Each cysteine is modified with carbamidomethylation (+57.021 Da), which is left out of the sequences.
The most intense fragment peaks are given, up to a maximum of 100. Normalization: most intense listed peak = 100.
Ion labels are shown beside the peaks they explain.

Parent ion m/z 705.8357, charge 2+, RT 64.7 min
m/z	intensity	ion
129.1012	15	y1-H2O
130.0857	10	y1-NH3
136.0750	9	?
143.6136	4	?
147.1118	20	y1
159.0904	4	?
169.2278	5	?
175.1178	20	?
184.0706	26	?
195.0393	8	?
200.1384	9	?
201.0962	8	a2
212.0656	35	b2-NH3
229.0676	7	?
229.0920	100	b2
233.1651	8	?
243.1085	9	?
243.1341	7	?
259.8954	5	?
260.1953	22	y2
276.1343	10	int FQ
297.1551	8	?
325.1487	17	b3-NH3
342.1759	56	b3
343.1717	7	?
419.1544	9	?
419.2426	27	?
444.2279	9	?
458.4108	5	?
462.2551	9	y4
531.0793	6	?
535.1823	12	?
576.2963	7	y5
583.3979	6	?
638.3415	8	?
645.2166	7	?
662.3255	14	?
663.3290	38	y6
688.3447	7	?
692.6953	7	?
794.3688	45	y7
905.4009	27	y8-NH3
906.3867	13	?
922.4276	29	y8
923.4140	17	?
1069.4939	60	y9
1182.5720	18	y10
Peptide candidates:
1. NNLFQMSNSDIK	near certain
Modified residues: none
Precursor mass error: -2.9 ppm
Share of listed intensity explained: 65%
Protein match: Transmembrane anterior posterior transformation protein 1 homolog (TAPT1, Q6NXT6)
Protein's organism: Homo sapiens

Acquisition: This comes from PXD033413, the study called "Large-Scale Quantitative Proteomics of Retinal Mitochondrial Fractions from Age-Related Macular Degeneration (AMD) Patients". Organism: Homo sapiens. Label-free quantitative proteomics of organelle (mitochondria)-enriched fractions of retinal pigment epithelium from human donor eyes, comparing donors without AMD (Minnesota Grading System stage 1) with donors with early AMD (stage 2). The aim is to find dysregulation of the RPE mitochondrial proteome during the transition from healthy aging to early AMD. Sample conditions: material: retinal pigment epithelium, organelle-enriched fraction; clinical group: no AMD (Minnesota Grading System stage 1). The proteins were cleaved with trypsin. What were the spectra measured on? Orbitrap Fusion Lumos.